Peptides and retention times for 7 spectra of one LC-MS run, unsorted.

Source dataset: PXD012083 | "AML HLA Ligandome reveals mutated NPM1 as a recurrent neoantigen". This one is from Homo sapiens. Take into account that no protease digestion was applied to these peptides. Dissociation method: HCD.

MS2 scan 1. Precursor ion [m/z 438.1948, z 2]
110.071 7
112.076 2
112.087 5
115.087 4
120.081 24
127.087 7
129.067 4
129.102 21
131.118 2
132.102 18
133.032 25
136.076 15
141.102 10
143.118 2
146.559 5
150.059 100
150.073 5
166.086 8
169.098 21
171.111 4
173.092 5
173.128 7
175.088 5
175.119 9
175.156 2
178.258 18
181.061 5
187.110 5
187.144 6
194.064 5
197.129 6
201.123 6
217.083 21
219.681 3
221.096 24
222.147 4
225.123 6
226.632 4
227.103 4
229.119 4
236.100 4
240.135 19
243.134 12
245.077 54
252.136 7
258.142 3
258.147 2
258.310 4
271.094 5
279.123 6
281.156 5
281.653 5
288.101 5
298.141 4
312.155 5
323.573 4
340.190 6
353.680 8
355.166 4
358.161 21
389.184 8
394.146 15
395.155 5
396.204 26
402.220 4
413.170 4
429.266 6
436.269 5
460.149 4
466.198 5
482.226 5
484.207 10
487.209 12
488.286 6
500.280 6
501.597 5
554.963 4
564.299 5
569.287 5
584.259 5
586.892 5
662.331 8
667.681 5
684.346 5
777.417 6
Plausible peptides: {"DEIEPAAM": "confident, 99%"}
Assigned peaks:
  150.059 y1
  217.083 a2
  221.096 y2
  240.135 int. PAA
  245.077 b2
  298.141 int. EPA
  340.190 int. IEP
  358.161 b3
  389.184 y4
  487.209 b4
  584.259 b5
Eluted at 56.0 min

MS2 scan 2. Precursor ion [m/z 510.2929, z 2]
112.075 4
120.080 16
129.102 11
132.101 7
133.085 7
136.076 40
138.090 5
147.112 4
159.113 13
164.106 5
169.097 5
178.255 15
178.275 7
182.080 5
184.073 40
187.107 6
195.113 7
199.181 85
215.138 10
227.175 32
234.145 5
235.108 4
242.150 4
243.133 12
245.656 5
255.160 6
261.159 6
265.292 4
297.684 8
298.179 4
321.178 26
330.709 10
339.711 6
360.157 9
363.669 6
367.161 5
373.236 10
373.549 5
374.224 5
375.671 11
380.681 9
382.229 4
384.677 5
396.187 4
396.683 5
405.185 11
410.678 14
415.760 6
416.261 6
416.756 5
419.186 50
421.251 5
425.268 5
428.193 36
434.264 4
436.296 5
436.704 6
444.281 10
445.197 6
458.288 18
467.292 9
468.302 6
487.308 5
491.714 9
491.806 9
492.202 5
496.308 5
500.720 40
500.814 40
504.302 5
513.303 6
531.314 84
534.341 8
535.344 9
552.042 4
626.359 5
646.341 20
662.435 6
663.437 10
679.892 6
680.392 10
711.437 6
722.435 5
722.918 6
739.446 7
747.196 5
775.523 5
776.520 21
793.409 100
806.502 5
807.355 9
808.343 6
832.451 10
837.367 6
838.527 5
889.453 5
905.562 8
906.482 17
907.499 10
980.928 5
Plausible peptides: {"LLFDPISSK": "confident, 99%"}
Assigned peaks:
  120.080 imm. F
  129.102 y1-H2O
  147.112 y1
  199.181 a2
  227.175 b2
  234.145 y2
  321.178 y3
  360.157 int. FDP
  434.264 y4
  513.303 y5-H2O
  531.314 y5
  646.341 y6
  793.409 y7
  906.482 y8
Eluted at 78.4 min

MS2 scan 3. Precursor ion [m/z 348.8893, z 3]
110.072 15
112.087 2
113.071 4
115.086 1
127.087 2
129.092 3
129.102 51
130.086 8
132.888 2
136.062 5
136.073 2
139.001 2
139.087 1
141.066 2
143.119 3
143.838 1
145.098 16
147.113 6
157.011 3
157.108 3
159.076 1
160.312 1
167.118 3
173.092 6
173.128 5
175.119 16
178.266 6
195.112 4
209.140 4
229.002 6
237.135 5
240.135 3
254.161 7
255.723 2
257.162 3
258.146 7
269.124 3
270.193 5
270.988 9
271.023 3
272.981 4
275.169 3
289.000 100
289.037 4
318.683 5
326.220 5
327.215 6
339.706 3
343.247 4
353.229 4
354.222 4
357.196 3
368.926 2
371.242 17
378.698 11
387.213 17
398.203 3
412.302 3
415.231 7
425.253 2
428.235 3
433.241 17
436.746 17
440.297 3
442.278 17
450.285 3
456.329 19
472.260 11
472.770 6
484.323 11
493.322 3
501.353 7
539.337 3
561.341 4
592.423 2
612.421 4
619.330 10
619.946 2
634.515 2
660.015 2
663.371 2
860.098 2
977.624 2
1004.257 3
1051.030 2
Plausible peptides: {"RLTLKGTQK": "confident, 99%"}
Assigned peaks:
  112.087 imm. R-NH3
  127.087 b2-NH3++
  129.102 y1-H2O
  130.086 y1-NH3
  147.113 y1
  257.162 y2-H2O
  258.146 y2-NH3
  270.193 b2
  275.169 y2
  326.220 b6-H2O++
  343.247 a3
  353.229 b3-H2O
  371.242 b3
  415.231 y4-H2O
  433.241 y4
  456.329 a4
  484.323 b4
  561.341 y5
  612.421 b5
Eluted at 15.1 min

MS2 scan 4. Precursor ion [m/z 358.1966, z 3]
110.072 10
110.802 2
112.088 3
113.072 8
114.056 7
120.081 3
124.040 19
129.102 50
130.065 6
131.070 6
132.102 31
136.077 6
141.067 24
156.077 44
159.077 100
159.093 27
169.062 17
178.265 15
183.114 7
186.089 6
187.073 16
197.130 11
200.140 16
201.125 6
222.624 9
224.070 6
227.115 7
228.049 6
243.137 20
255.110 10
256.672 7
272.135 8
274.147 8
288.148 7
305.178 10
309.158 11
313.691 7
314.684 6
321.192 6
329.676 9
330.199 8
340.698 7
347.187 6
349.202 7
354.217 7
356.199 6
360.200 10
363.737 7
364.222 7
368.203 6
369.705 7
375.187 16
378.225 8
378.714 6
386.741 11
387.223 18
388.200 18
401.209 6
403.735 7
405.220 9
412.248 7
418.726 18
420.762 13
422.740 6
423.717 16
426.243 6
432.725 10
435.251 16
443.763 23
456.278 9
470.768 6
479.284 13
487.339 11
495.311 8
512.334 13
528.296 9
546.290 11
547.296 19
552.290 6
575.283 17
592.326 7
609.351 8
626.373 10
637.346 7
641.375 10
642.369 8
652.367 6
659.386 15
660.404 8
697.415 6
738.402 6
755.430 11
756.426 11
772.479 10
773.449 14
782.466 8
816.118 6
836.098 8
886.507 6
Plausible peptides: {"DANLRKNEL": "confident, 99%"}
Assigned peaks:
  112.088 imm. R-NH3
  132.102 y1
  159.077 a2
  169.062 b2-H2O
  187.073 b2
  243.137 y2-H2O
  321.192 y5-H2O++
  330.199 y5++
  340.698 b6-H2O++
  375.187 y3
  378.225 y6-NH3++
  386.741 y6++
  435.251 y7-NH3++
  443.763 y7++
  470.768 y8-NH3++
  479.284 y8++
  512.334 int. NLRK
  528.296 int. RKNE
  552.290 b5-H2O
  641.375 y5-H2O
  642.369 y5-NH3
  659.386 y5
  755.430 y6-NH3
  772.479 y6
  886.507 y7
Eluted at 32.9 min

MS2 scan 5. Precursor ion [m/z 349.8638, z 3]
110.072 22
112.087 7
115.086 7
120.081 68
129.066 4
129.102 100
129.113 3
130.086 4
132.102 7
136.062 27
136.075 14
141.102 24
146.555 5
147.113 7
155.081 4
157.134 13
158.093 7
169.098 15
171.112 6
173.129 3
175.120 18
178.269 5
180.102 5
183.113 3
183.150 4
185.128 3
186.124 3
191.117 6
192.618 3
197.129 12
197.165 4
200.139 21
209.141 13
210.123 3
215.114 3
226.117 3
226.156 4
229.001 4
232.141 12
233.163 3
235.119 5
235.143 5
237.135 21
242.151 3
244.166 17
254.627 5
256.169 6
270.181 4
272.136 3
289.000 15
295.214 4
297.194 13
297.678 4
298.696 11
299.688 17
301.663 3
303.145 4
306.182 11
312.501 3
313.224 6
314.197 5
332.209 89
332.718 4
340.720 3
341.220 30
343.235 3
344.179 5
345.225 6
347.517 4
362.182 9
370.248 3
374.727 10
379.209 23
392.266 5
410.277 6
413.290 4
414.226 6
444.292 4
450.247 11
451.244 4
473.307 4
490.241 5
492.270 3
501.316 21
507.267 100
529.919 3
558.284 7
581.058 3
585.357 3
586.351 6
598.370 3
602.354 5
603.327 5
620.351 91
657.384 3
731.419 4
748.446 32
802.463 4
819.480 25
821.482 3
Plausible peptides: {"MPAKIGAFGR": "confident, 99%"}
Assigned peaks:
  112.087 imm. R-NH3
  120.081 imm. F
  129.113 imm. R
  158.093 y1-NH3
  175.120 y1
  215.114 y2-NH3
  232.141 y2
  242.151 int. IGA
  297.194 int. PAK
  306.182 y9+++
  313.224 int. AKI
  362.182 y3-NH3
  370.248 int. AKIG
  374.727 y7++
  379.209 y3
  410.277 int. PAKI
  450.247 y4
  490.241 y5-NH3
  507.267 y5
  603.327 y6-NH3
  620.351 y6
  731.419 y7-NH3
  748.446 y7
  802.463 y8-NH3
  819.480 y8
Eluted at 50.4 min

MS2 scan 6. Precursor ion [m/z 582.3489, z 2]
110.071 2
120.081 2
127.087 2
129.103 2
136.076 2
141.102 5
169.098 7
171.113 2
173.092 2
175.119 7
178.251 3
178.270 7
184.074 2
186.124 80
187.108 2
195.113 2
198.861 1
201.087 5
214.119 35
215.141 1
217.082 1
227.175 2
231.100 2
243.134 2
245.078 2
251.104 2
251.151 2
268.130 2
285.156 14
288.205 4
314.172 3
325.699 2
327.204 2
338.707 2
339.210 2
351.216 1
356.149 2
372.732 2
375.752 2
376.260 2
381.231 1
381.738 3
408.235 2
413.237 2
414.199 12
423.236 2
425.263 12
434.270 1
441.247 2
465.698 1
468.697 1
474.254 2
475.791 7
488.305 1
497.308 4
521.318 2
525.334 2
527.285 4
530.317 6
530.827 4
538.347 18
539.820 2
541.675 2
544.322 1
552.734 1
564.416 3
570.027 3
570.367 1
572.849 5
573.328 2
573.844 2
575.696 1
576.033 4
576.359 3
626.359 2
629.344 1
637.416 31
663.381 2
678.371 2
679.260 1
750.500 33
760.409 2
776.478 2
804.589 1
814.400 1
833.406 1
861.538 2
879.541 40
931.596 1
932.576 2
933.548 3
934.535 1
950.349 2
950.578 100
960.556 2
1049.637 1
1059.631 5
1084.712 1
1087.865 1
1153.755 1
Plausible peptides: {"NVAEIVIHIR": "confident, 99%"}
Assigned peaks:
  110.071 imm. H
  171.113 int. VA
  173.092 int. AE-CO
  175.119 y1
  186.124 a2
  201.087 int. AE
  214.119 b2
  215.141 int. EI-CO
  243.134 int. EI
  251.151 int. IH
  268.130 b3-NH3
  285.156 b3
  288.205 y2
  314.172 int. AEI
  375.752 y6++
  408.235 y3-NH3
  413.237 int. VAEI
  414.199 b4
  425.263 y3
  475.791 y8++
  521.318 y4-NH3
  527.285 b5
  538.347 y4
  637.416 y5
  750.500 y6
  861.538 y7-H2O
  879.541 y7
  932.576 y8-H2O
  933.548 y8-NH3
  950.578 y8
Eluted at 70.4 min

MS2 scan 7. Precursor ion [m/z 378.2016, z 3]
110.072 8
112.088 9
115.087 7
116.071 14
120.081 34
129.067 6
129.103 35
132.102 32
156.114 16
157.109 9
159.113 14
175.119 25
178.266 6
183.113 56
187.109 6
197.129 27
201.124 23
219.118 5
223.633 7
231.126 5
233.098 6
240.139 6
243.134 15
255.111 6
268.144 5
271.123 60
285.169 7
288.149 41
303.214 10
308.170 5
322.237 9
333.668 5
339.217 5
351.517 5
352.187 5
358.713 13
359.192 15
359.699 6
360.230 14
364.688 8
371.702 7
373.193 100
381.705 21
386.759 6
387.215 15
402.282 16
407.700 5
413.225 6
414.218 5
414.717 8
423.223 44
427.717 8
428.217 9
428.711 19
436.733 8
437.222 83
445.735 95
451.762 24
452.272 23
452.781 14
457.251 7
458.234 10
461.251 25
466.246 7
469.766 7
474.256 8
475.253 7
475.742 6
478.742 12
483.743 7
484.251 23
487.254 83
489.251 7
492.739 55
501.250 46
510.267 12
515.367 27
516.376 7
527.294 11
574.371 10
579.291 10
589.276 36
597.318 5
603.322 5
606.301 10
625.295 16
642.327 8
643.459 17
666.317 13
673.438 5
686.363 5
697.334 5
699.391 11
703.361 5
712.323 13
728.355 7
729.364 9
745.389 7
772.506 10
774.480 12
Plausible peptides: {"MRVSDRQQL": "confident, 99%"}
Assigned peaks:
  112.088 imm. R-NH3
  132.102 y1
  243.134 y2-NH3
  271.123 b2-NH3
  288.149 b2
  364.688 y6-H2O++
  373.193 b6++
  387.215 b3
  413.225 int. RQQ
  414.218 y7-H2O++
  414.717 y7-NH3++
  423.223 y7++
  428.217 b7-H2O++
  428.711 b7-NH3++
  437.222 b7++
  458.234 int. RVSD
  474.256 b4
  492.739 b8-NH3++
  501.250 b8++
  527.294 y4-NH3
  589.276 b5
  642.327 y5-NH3
  728.355 b6-NH3
Probable co-eluting peptide: EVMEKLVKR [z=3] - y1 175.119, y2 303.214, y3 402.282, y4 515.367, y5 643.459, y6 772.506
Eluted at 33.9 min